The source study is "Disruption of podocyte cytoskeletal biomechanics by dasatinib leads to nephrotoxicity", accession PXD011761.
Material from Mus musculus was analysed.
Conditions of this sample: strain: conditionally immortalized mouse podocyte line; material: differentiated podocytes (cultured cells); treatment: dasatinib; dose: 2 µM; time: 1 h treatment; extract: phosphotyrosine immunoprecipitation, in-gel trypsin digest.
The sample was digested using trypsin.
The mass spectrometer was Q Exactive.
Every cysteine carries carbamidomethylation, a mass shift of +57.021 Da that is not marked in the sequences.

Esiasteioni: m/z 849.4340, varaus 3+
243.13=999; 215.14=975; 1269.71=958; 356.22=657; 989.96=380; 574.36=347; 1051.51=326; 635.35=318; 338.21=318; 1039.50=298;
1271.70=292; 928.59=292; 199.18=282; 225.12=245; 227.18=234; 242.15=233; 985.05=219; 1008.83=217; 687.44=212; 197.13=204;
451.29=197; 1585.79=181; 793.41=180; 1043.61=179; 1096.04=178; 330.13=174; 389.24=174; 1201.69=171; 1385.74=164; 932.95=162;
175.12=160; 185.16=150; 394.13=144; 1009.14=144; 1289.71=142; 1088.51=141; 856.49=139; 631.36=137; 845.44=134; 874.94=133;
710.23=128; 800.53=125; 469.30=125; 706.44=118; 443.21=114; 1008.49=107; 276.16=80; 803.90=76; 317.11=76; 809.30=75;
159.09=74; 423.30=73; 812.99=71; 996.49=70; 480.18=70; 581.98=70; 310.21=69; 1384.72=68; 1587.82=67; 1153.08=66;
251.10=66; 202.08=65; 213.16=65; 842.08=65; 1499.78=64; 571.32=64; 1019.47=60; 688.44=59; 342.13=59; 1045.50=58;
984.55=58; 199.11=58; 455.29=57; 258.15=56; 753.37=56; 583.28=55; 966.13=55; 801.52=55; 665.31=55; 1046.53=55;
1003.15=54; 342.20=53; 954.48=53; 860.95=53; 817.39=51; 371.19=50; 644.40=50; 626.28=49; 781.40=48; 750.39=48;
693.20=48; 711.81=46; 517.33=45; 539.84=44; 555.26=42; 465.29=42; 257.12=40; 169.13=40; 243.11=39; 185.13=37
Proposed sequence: EIILVDDYSNDPEDGALLGKIEK, 99%
Formula: C112H180N26O41; Theoretical neutral mass: 2545.2799 Da; Precursor mass error: +0.1 ppm; Explained intensity: 63%; Bond coverage: 16 of 22; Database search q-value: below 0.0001; Taxon: Mus musculus; Measured neutral mass: 2545.280 Da
What each peak is: 185.13 = internal-AL, 185.16 = internal-LV-CO, 199.18 = internal-II-CO, 202.08 = internal-SN, 213.16 = internal-LV, 215.14 = a2, 225.12 = b2-H2O, 227.18 = internal-II, 242.15 = internal-GAL, 243.13 = b2, 251.10 = internal-YS, 258.15 = y2-H2O, 276.16 = y2, 317.11 = internal-SND, 330.13 = internal-VDD, 338.21 = b3-H2O, 342.13 = internal-DPE, 356.22 = b3, 389.24 = y3, 394.13 = internal-DDY, 443.21 = internal-LVDD, 451.29 = b4-H2O, 469.30 = b4, 517.33 = y4, 574.36 = y5, 583.28 = internal-PEDGAL, 635.35 = y12^2, 687.44 = y6, 793.41 = y15^2, 800.53 = y7, 874.94 = y16^2, 928.59 = y9, 989.96 = y18^2, 1039.50 = y19^2, 1043.61 = y10, 1096.04 = y20^2, 1269.71 = y12, 1384.72 = y13, 1585.79 = y15